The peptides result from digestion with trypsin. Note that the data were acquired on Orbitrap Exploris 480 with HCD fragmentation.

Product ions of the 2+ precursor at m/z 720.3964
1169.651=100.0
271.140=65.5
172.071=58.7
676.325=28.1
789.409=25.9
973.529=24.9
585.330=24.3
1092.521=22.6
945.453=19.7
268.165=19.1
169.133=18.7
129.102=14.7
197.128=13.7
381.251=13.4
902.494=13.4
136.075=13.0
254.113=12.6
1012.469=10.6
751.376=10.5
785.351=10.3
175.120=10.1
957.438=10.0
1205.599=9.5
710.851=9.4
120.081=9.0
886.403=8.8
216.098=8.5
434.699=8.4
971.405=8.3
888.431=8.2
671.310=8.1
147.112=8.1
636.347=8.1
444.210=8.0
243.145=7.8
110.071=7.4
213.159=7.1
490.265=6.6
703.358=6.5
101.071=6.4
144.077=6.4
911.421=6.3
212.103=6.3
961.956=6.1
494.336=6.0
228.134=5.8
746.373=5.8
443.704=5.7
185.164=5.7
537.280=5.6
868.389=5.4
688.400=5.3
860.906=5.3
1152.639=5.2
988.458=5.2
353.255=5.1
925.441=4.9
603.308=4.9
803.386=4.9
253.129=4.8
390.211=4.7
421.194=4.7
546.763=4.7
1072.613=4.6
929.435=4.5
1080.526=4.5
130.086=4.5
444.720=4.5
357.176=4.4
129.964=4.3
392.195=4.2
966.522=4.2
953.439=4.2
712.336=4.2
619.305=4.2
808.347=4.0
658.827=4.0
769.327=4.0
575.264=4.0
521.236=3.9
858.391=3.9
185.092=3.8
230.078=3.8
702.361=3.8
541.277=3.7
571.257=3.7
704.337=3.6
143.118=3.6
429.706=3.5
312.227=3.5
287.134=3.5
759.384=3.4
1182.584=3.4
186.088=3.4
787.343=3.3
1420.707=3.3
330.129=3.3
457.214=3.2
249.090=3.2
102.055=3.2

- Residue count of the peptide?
  Its length is 15 residues.

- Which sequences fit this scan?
  - NGVPVAIIGETNAGK, probability 0.99

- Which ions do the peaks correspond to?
  y12 = 1169.651, b3 = 271.140, b2 = 172.071, y7 = 676.325, y8 = 789.409, y10 = 973.529, y12²⁺ = 585.330, internal-PVA = 268.165, internal-VP-CO = 169.133, y1-H2O = 129.102, internal-VP = 197.128, internal-PVAI = 381.251, y9 = 902.494, b3-NH3 = 254.113, internal-TN = 216.098, y1 = 147.112, a3 = 243.145, y5 = 490.265, a2 = 144.077, internal-PVAII = 494.336, b3-H2O = 253.129, y1-NH3 = 130.086, y6 = 619.305, internal-TNA = 287.134, internal-NA = 186.088, E immonium = 102.055
Apparently also in the isolation window: VDNRADNTATTDNASQIFGHDVFTNR (4+, m/z 720.59): y1 = 175.120, y3 = 390.211, y4 = 537.280, y5 = 636.347, b6 = 671.310, y6 = 751.376, b7 = 785.351, b8 = 886.403, y7 = 888.431, y8 = 945.453, b9 = 957.438, y9 = 1092.521, y10 = 1205.599